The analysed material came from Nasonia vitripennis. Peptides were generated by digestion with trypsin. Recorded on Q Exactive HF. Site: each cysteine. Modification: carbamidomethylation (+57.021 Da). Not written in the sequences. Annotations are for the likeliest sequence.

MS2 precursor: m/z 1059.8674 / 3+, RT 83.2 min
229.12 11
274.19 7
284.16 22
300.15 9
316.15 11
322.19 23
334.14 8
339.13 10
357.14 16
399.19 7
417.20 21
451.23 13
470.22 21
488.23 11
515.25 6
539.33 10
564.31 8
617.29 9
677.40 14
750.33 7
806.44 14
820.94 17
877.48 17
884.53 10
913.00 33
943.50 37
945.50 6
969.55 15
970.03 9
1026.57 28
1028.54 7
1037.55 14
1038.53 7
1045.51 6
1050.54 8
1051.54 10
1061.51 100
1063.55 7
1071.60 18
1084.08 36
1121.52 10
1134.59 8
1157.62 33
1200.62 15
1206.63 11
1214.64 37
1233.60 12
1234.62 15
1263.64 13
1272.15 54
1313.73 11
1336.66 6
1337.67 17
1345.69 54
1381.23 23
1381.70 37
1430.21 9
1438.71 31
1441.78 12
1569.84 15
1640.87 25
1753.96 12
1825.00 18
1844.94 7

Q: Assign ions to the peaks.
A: 322.19 [y2], 451.23 [y3], 564.31 [y4], 677.40 [y5], 806.44 [y6], 943.50 [y7], 1071.60 [y8], 1313.73 [y10], 1441.78 [y11], 1569.84 [y12], 1640.87 [y13], 820.94 [y13++], 1753.96 [y14], 877.48 [y14++], 1825.00 [y15], 913.00 [y15++], 969.55 [y16++], 1026.57 [y17++], 1084.08 [y18++], 1157.62 [y19++], 1214.64 [y20++], 1272.15 [y21++], 1345.69 [y22++], 1438.71 [y24++], 417.20 [b4], 488.23 [b5], 750.33 [b7], 1263.64 [y21-NH3++], 1430.21 [y24-NH3++], 284.16 [b3-H2O], 399.19 [b4-H2O], 470.22 [b5-H2O], 617.29 [b6-H2O], 229.12 [internal ID], 300.15 [internal IDA], 316.15 [internal SID], 334.14 [internal DAF]

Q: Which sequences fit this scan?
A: TSIDAFDNFDNIALAQQLEKHELIEFR
ID confidence: very high
Other contenders: none found

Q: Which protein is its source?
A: Clathrin heavy chain (100114717, A0A7M7LK07), residues 1482 to 1508.